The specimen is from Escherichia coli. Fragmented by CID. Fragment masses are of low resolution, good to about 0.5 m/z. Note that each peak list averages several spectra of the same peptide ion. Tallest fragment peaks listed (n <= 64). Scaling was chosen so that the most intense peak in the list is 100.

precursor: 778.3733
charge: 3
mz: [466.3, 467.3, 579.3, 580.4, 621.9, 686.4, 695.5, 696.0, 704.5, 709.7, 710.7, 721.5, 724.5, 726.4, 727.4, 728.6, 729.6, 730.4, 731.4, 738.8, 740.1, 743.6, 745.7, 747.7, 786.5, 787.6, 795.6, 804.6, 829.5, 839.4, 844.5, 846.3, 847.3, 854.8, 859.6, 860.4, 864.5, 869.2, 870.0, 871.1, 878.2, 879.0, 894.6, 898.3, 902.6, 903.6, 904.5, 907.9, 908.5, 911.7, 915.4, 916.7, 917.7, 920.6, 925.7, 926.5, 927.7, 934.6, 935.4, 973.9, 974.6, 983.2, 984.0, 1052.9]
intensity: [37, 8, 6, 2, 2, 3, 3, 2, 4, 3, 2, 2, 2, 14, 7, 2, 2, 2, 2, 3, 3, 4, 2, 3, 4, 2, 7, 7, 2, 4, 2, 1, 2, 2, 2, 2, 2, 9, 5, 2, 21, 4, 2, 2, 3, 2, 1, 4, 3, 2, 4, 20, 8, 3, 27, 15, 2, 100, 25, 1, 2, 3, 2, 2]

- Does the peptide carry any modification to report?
  Yes, this peptide has carbamidomethylation on C8 and oxidation on M10.

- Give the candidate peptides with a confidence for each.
  HDSSTLNC[+57.0215]PM[+15.9949]TFSIFLPPPR
Match probability: 99%
Other candidates: none

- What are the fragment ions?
  466.3 (y4+) | 467.3 (y4+ iso1) | 579.3 (y5+) | 726.4 (y6+) | 727.4 (y6+ iso1) | 839.4 (y7+) | 869.2 (b15-H2O++ or b15-NH3++) | 878.2 (b15++) | 908.5 (y8-H2O+) | 915.4 (b8+) | 925.7 (b16-H2O++ or b16-NH3++) | 926.5 (y8+) | 934.6 (b16++)

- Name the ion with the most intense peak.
  The peak at m/z 934.6 is the ion b16++, which here means the first 16 residues (HDSSTLNCPMTFSIFL), charge 2+.

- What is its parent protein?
  S-formylglutathione hydrolase YeiG (yeiG, P33018), residues 19 to 38.

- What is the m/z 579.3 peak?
  Ion: y5+. m/z: 579.3. Corresponds to the last 5 residues (LPPPR), charge 1+.